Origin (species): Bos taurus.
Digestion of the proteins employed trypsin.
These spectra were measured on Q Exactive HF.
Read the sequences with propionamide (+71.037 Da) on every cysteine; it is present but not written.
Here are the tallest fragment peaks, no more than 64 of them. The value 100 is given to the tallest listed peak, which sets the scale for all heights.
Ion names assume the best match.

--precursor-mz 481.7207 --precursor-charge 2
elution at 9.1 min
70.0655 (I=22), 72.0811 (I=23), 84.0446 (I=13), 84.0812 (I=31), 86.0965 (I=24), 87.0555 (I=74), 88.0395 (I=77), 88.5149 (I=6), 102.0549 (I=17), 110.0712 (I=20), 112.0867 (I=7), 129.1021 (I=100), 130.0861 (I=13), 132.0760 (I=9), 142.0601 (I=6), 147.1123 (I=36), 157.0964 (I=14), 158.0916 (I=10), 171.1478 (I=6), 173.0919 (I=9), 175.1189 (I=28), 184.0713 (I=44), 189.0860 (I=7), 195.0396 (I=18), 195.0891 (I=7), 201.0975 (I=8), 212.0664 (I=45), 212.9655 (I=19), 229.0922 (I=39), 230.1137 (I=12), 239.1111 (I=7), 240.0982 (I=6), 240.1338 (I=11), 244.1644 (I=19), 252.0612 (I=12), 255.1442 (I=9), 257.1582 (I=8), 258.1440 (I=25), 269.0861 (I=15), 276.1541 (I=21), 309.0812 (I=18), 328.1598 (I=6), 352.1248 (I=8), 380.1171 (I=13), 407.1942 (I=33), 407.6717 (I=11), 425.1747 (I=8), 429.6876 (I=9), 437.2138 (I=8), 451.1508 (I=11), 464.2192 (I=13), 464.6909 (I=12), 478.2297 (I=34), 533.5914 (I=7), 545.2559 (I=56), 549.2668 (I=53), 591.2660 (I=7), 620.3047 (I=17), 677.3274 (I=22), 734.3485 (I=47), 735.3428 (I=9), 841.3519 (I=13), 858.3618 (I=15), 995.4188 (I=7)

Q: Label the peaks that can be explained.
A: 147.1123 is y1 +K, 276.1541 is y2 +E, 407.1942 is y3 +M, 478.2297 is y4 +A, 549.2668 is y5 +A, 620.3047 is y6 +A, 677.3274 is y7 +G, 734.3485 is y8 +G, 229.0922 is b2 +NN, 129.1021 is y1-H2O, 130.0861 is y1-NH3, 258.1440 is y2-H2O, 212.0664 is b2-NH3, 269.0861 is b3-NH3, 87.0555 is a1, 201.0975 is a2, 84.0446 is E-H2O immonium, 84.0812 is K-NH3 immonium, 102.0549 is E immonium

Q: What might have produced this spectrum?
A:
* NNGGAAAMEK [0.99]

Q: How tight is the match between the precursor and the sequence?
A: Error in ppm: -2.0 (calculated m/z 481.7216).

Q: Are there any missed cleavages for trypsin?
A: None were missed.

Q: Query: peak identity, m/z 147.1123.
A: m/z 147.1123 is y1: the last residue (K), charge 1+.

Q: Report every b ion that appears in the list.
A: b2.